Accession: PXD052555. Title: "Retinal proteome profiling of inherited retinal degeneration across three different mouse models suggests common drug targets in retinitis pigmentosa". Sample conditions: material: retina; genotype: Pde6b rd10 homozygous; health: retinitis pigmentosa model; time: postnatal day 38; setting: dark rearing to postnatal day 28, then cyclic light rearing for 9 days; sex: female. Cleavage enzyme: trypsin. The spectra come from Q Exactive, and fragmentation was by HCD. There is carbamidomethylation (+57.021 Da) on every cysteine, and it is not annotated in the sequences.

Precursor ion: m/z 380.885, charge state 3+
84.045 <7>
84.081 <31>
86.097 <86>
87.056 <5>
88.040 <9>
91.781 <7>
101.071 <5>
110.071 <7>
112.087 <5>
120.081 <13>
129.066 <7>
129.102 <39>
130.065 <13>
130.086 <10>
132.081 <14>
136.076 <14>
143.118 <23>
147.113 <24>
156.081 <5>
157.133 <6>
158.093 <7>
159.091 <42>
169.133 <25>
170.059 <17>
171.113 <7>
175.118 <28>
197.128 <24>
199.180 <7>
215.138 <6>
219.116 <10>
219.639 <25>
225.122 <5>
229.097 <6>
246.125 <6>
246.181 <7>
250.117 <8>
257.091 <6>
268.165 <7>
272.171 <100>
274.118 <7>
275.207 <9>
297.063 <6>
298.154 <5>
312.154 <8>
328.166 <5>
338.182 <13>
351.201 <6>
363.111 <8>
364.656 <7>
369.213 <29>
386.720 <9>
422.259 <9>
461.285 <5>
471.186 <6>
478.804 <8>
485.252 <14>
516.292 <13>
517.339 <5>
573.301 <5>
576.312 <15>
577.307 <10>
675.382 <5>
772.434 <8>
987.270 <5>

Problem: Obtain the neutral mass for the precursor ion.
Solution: It comes to 1139.633 Da, via (m/z − 1.00728) × 3.

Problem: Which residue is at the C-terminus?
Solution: K = lysine.

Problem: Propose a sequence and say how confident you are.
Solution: {"PVATPVDWKK": "secure, 99%"}

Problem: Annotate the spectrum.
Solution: 159.091 [Imm-W], 129.102 [y1-H2O], 84.081 [Imm-K-NH3], 369.213 [b4], 169.133 [a2], 147.113 [y1], 197.128 [b2], 576.312 [y4], 130.086 [y1-NH3], 275.207 [y2], 386.720 [y6^2+], 88.040 [Imm-D], 312.154 [PVD internal], 772.434 [y6], 268.165 [b3], 351.201 [b4-H2O], 461.285 [y3], 675.382 [y5]

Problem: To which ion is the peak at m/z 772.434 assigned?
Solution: The peak at m/z 772.434 comes from y6, that is, the last 6 residues (PVDWKK), charge 1+.

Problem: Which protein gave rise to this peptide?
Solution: Peroxiredoxin-6 (Prdx6, O08709), residues 174 to 183; the same sequence is also encoded elsewhere (other genes: 1).